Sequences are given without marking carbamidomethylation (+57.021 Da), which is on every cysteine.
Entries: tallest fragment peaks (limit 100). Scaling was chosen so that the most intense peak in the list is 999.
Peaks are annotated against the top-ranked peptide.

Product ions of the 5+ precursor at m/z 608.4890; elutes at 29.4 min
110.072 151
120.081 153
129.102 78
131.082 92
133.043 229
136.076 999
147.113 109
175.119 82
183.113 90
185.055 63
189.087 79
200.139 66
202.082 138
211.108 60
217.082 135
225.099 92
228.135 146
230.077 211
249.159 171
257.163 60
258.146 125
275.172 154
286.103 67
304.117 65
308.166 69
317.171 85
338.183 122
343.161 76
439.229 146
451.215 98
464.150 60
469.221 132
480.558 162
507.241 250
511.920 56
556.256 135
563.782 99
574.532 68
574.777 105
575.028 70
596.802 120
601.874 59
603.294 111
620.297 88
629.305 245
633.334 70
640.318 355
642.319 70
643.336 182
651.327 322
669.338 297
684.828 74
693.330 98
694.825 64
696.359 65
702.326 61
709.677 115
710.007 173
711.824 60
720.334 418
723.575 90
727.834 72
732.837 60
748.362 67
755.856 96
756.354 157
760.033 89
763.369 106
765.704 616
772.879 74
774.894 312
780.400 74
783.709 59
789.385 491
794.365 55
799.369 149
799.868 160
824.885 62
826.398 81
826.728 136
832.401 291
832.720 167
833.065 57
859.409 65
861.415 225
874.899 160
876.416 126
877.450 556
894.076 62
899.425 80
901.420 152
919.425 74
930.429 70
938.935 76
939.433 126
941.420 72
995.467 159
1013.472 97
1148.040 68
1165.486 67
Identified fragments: {"765.70": "y19+++", "789.39": "y20+++", "832.40": "y21+++", "507.24": "y8++", "629.31": "y10++", "861.42": "y22+++", "710.01": "y17+++ 13C", "874.90": "y14++", "995.47": "y16++", "120.08": "Imm-F", "110.07": "Imm-H", "228.14": "b2", "876.42": "y7", "939.43": "y15++ 13C", "709.68": "y17+++", "563.78": "y9++", "693.33": "y11++", "1013.47": "y8", "620.30": "y10-H2O++", "317.17": "y5++", "175.12": "y1", "899.43": "y23+++", "343.16": "b3", "938.94": "y15++", "684.83": "y11-NH3++", "930.43": "y15-NH3++", "633.33": "y5", "308.17": "y5-H2O++", "1148.04": "y19++", "748.36": "y6", "200.14": "a2", "211.11": "b2-NH3"}
Putative peptide: INDNSEAPAHLQTDFQMLHQDESNKR
ID confidence: very high, 99%
Competing matches: -
Mods: none
Molecular formula: C126H196N40O46S
Monoisotopic mass: 3037.3948 Da
Share of listed intensity explained: 34%
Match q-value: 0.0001
Source protein: OTU domain-containing protein 3 (OTUD3, Q5T2D3)
Position in protein: 189-214
Taxon: Homo sapiens
Neutral mass: 3037.409 Da
Order not shown by the fragments: I1-N2, P8-A9, T13-F15, E22-K25

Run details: The biological material was derived from Homo sapiens. Conditions of this sample: material: cell lysate affinity pull-down. Cleaved with trypsin. MS/MS on Q Exactive Plus, fragmentation by HCD.